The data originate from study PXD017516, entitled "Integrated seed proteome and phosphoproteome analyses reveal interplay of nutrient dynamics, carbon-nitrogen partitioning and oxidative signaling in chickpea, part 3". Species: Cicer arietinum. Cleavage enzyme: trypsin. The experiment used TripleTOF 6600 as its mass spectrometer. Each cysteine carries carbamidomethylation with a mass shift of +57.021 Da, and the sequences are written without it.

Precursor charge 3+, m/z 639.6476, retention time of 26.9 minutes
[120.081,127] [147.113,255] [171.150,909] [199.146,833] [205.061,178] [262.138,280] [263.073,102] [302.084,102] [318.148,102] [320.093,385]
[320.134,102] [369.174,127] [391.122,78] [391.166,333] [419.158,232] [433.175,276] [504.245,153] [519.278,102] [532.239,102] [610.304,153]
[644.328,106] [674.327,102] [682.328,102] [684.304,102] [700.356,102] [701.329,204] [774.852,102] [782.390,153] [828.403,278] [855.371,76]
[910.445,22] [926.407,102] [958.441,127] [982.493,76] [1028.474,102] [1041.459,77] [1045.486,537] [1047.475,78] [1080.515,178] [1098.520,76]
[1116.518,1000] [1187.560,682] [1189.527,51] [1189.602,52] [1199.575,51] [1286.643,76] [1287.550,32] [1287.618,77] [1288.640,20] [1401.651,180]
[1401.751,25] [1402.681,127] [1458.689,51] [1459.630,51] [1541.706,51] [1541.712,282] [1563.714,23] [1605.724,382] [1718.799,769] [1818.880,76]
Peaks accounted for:
147.113	y1
262.138	y2
519.278	y4
682.328	y5
958.441	y7
1045.486	y8
1116.518	y9
1187.560	y10
1286.643	y11
1401.651	y12
701.329	y12++
774.852	y13++
1605.724	y14
1718.799	y15
199.146	b2
828.403	b15++
1028.474	y8-NH3
1098.520	y9-H2O
1541.712	y14-CH4SO
171.150	a2
318.148	internal IGM(ox)
320.093	internal GM(ox)D
419.158	internal GM(ox)DV
433.175	internal IGM(ox)D
120.081	imm. F
Possible identities:
#1 VVIGM(ox)DVAASEFYKEDK, probability 0.99
Modifications: oxidation on M5; Chemical formula: C85H133N19O29S; Mass error: -1.4 ppm; Intensity explained: 72%; Bond coverage: 13 of 16; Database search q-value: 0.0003; Protein: phosphopyruvate hydratase (LOC101497047, A0A3Q7XWI9); Position in protein: 245-261; Protein's organism: Cicer arietinum; Measured neutral mass: 1915.921 Da; Order not shown by the fragments: E11-F12, K14-E15